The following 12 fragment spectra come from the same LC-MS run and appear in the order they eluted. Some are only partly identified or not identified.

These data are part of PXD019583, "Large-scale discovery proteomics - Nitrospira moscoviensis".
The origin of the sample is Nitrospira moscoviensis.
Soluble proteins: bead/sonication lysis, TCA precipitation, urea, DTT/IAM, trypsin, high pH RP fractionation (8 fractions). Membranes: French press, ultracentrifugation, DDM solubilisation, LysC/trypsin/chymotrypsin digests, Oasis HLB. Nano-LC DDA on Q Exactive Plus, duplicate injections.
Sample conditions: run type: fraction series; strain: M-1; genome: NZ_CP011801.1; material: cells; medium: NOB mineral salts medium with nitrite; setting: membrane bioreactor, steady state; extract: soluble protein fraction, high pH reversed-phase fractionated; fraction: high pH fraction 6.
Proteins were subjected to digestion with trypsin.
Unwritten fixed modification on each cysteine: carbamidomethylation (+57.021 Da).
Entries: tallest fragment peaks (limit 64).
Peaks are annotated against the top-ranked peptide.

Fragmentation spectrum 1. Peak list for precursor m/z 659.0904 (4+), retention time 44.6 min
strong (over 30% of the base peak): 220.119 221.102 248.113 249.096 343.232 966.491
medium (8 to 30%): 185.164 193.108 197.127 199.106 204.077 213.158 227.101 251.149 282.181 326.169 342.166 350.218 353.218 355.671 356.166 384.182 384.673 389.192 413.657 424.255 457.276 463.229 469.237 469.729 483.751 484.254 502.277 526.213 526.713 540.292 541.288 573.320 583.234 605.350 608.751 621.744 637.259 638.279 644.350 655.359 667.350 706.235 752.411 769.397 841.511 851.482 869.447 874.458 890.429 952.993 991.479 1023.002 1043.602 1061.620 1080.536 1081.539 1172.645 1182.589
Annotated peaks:
343.232,y3
457.276,y4
841.511,y8
1043.602,y10
1172.645,y11
655.359,y12^2
874.458,y16^2
248.113,b2-H2O
249.096,b2-NH3
355.671,b6-H2O^2
356.166,b6-NH3^2
384.182,b7-H2O^2
384.673,b7-NH3^2
469.237,b9-H2O^2
469.729,b9-NH3^2
326.169,internal PEV
424.255,internal LNPV
463.229,internal HPEV
Peptide call: QHPEVHGVAMVHHETTTGLLNPVK with an M+2 precursor
How sure: 90%
Next best: n/a
Modified residues: none | Intensity explained: 31% | Protein: 2-aminoethylphosphonate--pyruvate transaminase (phnW, A0A0K2G858) | Observed mass: 2632.332 Da (M+2 peak) | Order not fixed by the main ion series: Q1-V8, A9-H12, T17-L20, P22-K24

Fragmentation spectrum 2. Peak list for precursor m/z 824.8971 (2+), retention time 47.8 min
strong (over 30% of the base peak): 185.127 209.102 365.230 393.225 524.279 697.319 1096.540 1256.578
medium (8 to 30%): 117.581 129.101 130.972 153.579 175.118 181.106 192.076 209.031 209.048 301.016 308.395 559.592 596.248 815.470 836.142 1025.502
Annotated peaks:
175.118,y1
524.279,y4
1025.502,y8
1096.540,y9
1256.578,y10
697.319,y11^2
185.127,b2
393.225,b4
365.230,a4
181.106,internal AH-CO
209.102,internal AH
Peptide call: AIAHCAK[Formyl]VMDFTTR
How sure: 85%
Next best: none of these [15%]
Modified residues: formylation on K7 | Error: -3.9 ppm | Intensity explained: 66% | Protein: Bacterioferritin (bfrA, A0A0K2G9N6) | Observed mass: 1647.780 Da | Order not fixed by the main ion series: A1-I2, K7-D10, F11-T13

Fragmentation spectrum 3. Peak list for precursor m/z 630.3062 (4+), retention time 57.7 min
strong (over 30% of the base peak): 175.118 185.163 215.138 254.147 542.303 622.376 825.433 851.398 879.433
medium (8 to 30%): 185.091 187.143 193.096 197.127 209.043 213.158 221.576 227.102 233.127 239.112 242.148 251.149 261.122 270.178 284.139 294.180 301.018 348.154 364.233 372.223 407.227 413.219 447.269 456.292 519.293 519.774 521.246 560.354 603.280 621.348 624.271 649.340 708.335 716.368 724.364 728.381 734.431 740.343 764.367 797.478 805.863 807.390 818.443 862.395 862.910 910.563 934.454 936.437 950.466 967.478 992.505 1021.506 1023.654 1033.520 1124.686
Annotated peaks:
175.118,y1
521.246,y5
649.340,y6
764.367,y7
851.398,y8
950.466,y9
1021.506,y10
740.343,y14^2
805.863,y15^2
185.091,b2
348.154,b3
519.774,b9^2
Peptide call: SPYPVIHLMSDQQAVSDKGGTMR with an M+1 precursor
How sure: 99%
Next best: n/a
Modified residues: none | Intensity explained: 18% | Protein: CTP synthase (pyrG, A0A0K2GFH0) | Observed mass: 2517.196 Da (M+1 peak) | Order not fixed by the main ion series: S1-P2, P4-L8, S10-Q13, G19-M22

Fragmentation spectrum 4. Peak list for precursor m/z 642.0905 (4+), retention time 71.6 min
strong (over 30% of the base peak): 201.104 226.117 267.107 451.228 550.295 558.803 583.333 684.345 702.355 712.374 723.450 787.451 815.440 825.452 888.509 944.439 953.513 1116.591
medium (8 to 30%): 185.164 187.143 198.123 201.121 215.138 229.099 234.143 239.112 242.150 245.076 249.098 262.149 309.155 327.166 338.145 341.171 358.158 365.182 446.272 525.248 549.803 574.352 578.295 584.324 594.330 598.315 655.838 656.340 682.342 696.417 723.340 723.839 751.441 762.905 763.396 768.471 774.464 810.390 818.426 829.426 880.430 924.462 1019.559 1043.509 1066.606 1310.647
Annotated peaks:
262.149,y2
446.272,y4
583.333,y5
712.374,y6
825.452,y7
953.513,y8
1066.606,y9
598.315,y10^2
1310.647,y11
655.838,y11^2
762.905,y13^2
702.355,b6
815.440,b7
818.426,y14-NH3^2
229.099,b2-H2O
684.345,b6-H2O
751.441,b7-CH4SO
787.451,a7
309.155,internal PQT-H2O
327.166,internal PQT
338.145,internal EHA
358.158,internal LDE
451.228,internal IEHA
656.340,y11^2 isotope
Peptide call: M[Oxidation]VRPTTIPQTLDELQIEHAISR with an M+1 precursor
How sure: 98%
Next best: n/a
Modified residues: oxidation on M1 | Intensity explained: 44% | Protein: Methylaspartate mutase (NITMOv2_3302, A0A0K2GFF6) | Observed mass: 2564.333 Da (M+1 peak) | Order not fixed by the main ion series: M1-T6, P8-Q9, T10-L11, A19-I20, S21-R22

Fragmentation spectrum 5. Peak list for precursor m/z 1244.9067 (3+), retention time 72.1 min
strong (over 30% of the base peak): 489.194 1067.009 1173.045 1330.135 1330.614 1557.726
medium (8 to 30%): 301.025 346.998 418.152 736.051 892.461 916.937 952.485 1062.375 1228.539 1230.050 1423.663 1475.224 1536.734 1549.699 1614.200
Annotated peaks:
1067.009,y20^2
1173.045,y22^2
1330.135,y25^2
1557.726,y29^2
418.152,b4
489.194,b5
Peptide call: SSDQAQPATWSVQPDETAPSRPNVLAVASSCTGCR with an M+2 precursor
How sure: 60%
Next best: none of these [40%]
Observed mass: 3731.698 Da (M+2 peak)

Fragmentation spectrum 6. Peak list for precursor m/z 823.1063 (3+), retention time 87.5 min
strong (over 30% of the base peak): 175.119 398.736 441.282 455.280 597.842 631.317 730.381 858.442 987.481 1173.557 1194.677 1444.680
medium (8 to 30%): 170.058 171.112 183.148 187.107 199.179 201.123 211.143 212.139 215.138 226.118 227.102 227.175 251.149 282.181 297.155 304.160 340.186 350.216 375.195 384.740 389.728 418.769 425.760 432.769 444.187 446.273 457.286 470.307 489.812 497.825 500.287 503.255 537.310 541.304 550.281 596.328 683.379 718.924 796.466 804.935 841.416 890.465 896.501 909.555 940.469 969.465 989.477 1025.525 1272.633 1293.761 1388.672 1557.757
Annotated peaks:
175.119,y1
304.160,y2
375.195,y3
503.255,y4
631.317,y5
730.381,y6
858.442,y7
987.481,y8
1173.557,y9
1272.633,y10
1444.680,y12
1557.757,y13
457.286,b4
683.379,b6
796.466,b7
398.736,b7^2
909.555,b8
455.280,b8^2
1194.677,b11
597.842,b11^2
1293.761,b12
804.935,b14^2
841.416,y7-NH3
969.465,y8-H2O
537.310,b5-NH3
389.728,b7-H2O^2
446.273,b8-H2O^2
171.112,internal LG
199.179,internal LL-CO
227.102,internal PE
227.175,internal LL
340.186,internal PEL
444.187,internal WEQ
Peptide call: RATKPELLLGDVWEQVQQAER with an M+1 precursor
How sure: 99%
Next best: n/a
Modified residues: none | Intensity explained: 66% | Protein: Putative HTH-type transcriptional regulator, rrf2 family (NITMOv2_0333, A0A0K2G719) | Observed mass: 2466.297 Da (M+1 peak) | Order not fixed by the main ion series: R1-K4, P5-E6, G10-D11

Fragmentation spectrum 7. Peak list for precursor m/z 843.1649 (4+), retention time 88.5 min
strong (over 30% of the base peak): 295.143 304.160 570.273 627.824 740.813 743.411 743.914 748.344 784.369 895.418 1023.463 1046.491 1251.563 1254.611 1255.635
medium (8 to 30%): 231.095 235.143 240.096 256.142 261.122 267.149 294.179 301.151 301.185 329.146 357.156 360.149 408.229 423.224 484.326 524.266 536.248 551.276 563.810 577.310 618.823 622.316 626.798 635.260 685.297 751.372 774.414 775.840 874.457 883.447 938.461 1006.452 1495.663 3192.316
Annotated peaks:
304.160,y2
635.260,y5
748.344,y6
895.418,y7
1023.463,y8
1251.563,y10
577.310,b11^2
627.824,b12^2
774.414,b15^2
1006.452,y8-NH3
618.823,b12-H2O^2
294.179,internal PPV
329.146,internal EQA
357.156,internal PMQ
423.224,internal PPVE
551.276,internal PPVEQ
622.316,internal PPVEQA
Peptide call: KVAGLHEAFAETPPVEQAELPMQFLSEDER with an M+1 precursor
How sure: 90%
Next best: n/a
Modified residues: none | Intensity explained: 42% | Protein: DNA translocase FtsK 2 (ftsK, A0A0K2G7I9) | Observed mass: 3368.630 Da (M+1 peak) | Order not fixed by the main ion series: K1-E11, P13-V15, E16-L20, P21-M22, S26-D28, E29-R30

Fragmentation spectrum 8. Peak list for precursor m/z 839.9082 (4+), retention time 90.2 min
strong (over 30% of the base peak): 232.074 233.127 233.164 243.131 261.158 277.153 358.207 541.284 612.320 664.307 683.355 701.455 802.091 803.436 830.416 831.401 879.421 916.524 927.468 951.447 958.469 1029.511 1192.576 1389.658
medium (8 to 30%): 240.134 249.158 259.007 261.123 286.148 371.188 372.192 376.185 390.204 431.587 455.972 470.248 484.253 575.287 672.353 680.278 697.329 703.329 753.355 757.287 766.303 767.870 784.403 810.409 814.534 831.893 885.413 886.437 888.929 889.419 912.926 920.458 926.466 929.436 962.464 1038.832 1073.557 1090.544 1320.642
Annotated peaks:
470.248,y4
541.284,y5
612.320,y6
683.355,y7
830.416,y8
958.469,y9
1029.511,y10
1192.576,y11
1320.642,y12
886.437,y16^2
889.419,y23^3
951.447,y25^3
243.131,b2
390.204,b3
962.464,b25^3
372.192,b3-H2O
376.185,internal FLD
Peptide call: EIFLDAFAIDRYEVTNHQYAQFAAATGHR with an M+2 precursor
How sure: 85%
Next best: EIFLDAFAIDRYEVTN[Deamidated]HQYAQFAAATGHR with an M+1 precursor [10%]
Deamidation and a 13C precursor both add about 1 Da.
Modified residues: none | Intensity explained: 38% | Protein: Sulfatase-modifying factor enzyme-like domain-containing protein (NITMOv2_3646, A0A0K2GGF1) | Observed mass: 3355.604 Da (M+2 peak) | Order not fixed by the main ion series: E1-I2, D5-A6, F7-E13, V14-H17, T26-R29

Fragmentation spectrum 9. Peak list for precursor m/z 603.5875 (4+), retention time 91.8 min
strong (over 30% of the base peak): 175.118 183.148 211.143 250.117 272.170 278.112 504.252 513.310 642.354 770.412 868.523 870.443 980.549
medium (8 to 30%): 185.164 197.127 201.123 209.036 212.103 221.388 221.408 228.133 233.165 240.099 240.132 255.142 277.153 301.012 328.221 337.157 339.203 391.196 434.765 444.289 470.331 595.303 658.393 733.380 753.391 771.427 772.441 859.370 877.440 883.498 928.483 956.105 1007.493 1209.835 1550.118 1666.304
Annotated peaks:
175.118,y1
272.170,y2
513.310,y4
642.354,y5
770.412,y6
883.498,y7
980.549,y8
278.112,b2
391.196,b3
255.142,y2-NH3
753.391,y6-NH3
250.117,a2
339.203,internal PIQ
Peptide call: NYLVDLGKTEAILPIQEQIPR with an M+1 precursor
How sure: 90%
Next best: n/a
Modified residues: none | Intensity explained: 39% | Protein: Transcription termination/antitermination protein NusA (nusA, A0A0K2GIS2) | Observed mass: 2410.321 Da (M+1 peak) | Order not fixed by the main ion series: N1-Y2, V4-L13, Q18-I19

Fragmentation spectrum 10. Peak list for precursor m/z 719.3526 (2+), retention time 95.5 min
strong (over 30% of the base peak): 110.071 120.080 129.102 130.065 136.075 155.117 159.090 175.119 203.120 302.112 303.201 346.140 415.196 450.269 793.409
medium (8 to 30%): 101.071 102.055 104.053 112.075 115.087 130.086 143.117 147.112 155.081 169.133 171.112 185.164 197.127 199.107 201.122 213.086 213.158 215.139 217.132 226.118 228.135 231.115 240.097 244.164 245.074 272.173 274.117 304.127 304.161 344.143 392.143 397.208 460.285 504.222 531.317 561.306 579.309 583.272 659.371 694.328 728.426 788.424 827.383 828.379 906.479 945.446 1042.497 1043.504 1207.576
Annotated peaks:
147.112,y1
303.201,y2
450.269,y3
579.309,y4
694.328,y5
793.409,y6
397.208,y6^2
906.479,y7
1207.576,y9
231.115,b2
346.140,b3
129.102,y1-H2O
130.086,y1-NH3
561.306,y4-H2O
203.120,a2
344.143,internal VDE
392.143,internal DEF
415.196,internal DWL
102.055,Imm-E
104.053,Imm-M
120.080,Imm-F
159.090,Imm-W
Peptide call: VMDWLVDEFK[Formyl]K
How sure: 90%
Next best: n/a
Modified residues: formylation on K10 | Error: -7.2 ppm | Intensity explained: 45% | Protein: Chaperone protein DnaK (dnaK, A0A0K2GDF1) | Observed mass: 1436.691 Da | Order not fixed by the main ion series: V1-M2

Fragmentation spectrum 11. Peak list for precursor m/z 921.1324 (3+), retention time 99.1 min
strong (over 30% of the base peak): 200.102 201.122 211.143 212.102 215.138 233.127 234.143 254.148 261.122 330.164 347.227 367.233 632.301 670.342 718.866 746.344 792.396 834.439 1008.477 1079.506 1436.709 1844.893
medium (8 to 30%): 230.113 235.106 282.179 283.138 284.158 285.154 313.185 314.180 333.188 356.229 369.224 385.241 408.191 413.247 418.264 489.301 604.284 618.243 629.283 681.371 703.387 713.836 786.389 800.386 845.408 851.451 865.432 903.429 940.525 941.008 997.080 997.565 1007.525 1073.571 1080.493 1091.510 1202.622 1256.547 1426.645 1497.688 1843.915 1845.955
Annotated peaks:
234.143,y2
347.227,y3
418.264,y4
489.301,y5
703.387,y7
1073.571,y10
1202.622,y11
670.342,y12^2
718.866,y13^2
792.396,y14^2
1843.915,y16
215.138,b2
330.164,b3
201.122,y4-NH3^2
800.386,b9-H2O
254.148,internal GVP
285.154,internal GGGL
367.233,internal LGVP
408.191,internal PYF
Peptide call: TIDFGGGLGVPYFPHEQELDVAALSK with an M+1 precursor
How sure: 99%
Next best: n/a
Modified residues: none | Intensity explained: 38% | Protein: Diaminopimelate decarboxylase (NITMOv2_3385, A0A0K2GGN1) | Observed mass: 2760.375 Da (M+1 peak) | Order not fixed by the main ion series: T1-I2, F4-V10, P11-Y12, Q17-L19, D20-V21, S25-K26

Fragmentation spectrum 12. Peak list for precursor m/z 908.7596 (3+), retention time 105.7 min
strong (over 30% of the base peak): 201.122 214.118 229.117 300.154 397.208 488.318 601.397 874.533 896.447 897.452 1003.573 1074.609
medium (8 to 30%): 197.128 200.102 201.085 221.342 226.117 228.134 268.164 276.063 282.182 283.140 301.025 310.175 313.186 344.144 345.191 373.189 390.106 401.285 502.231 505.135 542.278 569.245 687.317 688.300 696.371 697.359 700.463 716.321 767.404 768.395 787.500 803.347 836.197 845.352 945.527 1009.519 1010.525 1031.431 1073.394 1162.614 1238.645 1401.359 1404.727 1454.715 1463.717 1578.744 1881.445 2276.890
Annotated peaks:
401.285,y3
488.318,y4
601.397,y5
700.463,y6
787.500,y7
874.533,y8
1003.573,y9
1074.609,y10
1463.717,y13
1578.744,y14
229.117,b2
344.144,b3
569.245,b6
716.321,b7
845.352,b8
1031.431,b9
201.122,a2
201.085,internal AE
226.117,internal PAG
276.063,internal DC
390.106,internal DCN
397.208,internal LDPA
502.231,internal PAGFE
505.135,internal DCND
Peptide call: DLDPAGFEWIDCNDAESSVISLLR with an M+2 precursor
How sure: 99%
Next best: n/a
Modified residues: only the fixed ones | Intensity explained: 52% | Protein: 1,4-alpha-glucan branching enzyme GlgB (glgB, A0A0K2GH17) | Observed mass: 2723.257 Da (M+2 peak) | Order not fixed by the main ion series: D1-L2, P4-G6, C12-D14, L22-R24